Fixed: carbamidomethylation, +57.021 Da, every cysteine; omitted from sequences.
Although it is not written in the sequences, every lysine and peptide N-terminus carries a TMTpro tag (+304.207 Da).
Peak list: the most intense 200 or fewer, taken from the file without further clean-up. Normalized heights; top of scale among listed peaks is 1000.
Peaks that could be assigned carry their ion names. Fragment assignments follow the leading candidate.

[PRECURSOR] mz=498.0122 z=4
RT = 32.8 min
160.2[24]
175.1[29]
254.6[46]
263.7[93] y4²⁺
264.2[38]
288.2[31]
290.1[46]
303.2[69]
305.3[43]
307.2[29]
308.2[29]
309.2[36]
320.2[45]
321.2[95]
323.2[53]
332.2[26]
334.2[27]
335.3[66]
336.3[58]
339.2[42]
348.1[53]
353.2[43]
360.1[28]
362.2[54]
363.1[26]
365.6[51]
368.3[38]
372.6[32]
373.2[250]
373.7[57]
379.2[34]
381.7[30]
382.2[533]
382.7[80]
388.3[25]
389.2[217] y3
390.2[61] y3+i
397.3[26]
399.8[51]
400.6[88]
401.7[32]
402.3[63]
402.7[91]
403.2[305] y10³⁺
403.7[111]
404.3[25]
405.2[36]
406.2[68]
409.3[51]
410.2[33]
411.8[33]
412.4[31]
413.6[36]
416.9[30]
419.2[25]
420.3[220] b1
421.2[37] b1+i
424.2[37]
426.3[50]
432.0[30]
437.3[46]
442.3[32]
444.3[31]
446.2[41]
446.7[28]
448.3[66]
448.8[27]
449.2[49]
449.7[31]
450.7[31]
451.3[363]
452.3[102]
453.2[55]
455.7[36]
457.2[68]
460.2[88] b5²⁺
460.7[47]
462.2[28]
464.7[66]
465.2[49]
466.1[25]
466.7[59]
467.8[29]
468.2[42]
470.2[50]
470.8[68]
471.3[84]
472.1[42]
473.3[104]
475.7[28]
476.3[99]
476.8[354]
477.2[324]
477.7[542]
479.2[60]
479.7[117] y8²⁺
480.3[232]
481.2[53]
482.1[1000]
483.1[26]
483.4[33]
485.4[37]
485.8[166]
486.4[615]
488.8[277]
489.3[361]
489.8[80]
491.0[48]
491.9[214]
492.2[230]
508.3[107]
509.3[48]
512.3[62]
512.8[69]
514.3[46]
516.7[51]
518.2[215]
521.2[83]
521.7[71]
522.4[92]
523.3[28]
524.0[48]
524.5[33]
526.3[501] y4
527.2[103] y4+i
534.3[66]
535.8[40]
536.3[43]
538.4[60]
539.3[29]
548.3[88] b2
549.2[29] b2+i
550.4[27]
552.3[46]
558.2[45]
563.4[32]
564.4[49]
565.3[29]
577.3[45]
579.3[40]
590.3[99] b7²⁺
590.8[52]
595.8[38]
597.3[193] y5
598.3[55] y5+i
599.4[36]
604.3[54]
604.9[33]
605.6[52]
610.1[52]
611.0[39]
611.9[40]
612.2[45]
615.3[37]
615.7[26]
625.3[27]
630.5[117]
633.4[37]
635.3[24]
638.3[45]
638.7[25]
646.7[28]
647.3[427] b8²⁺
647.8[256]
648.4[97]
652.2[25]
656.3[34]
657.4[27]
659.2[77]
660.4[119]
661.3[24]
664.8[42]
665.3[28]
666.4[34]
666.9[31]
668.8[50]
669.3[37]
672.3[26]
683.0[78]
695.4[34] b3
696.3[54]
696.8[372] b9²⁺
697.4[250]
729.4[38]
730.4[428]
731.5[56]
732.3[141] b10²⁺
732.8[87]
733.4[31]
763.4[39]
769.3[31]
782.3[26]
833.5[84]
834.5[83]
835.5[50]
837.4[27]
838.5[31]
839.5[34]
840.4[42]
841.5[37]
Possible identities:
  DQM(+15.99)SHLFNVAHTLR - very strong, 99%
Mods: oxidation on M3
Molecular formula: C80[13C]7H138N24[15N]2O25S
Error: -1.3 ppm
Explained intensity: 18%
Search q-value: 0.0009
Species: Homo sapiens

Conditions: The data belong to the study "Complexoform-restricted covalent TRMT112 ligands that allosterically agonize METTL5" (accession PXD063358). The sample was sourced from Homo sapiens. Sample details: strain: Ramos; material: cells; extract: streptavidin enrichment of probe-labelled proteins (protein-directed ABPP); method: TMT multiplex, MS3, Orbitrap; multiplexed conditions: DMSO or competitors FWG-1A, FWG-1B, FWG-2A, FWG-2B (50 µM, 3 h) followed by alkyne probes FWG-3A, FWG-3B, FWG-4A, FWG-4B (10 µM, 1 h); fraction: 08. Peptides were generated by digestion with trypsin. Fragmented using CID. Fragment m/z values are accurate only to about 0.5.